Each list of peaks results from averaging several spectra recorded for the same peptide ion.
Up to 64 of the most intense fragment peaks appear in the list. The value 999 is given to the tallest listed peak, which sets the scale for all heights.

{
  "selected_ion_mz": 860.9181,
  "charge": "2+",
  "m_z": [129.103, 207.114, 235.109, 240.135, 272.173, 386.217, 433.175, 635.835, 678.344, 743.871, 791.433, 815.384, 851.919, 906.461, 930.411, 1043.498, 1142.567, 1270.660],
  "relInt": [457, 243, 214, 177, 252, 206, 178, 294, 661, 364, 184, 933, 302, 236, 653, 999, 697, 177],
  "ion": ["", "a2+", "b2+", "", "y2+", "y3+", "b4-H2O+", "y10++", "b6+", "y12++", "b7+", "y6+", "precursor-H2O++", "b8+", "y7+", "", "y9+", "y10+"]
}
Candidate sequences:
1. AYSEKVIDHYENPR - 99%
Theoretical neutral mass: 1719.8216 Da; Share of listed intensity explained: 77%; Bonds covered: 8 of 13; From protein: Iron-sulfur cluster assembly scaffold protein IscU (iscU, P0ACD4); Species: Escherichia coli; Stretches of unproven order: A1-Y2, S3-E4, H9-E11, P13-R14

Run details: In terms of species, the sample is from Escherichia coli. Fragmentation used: HCD.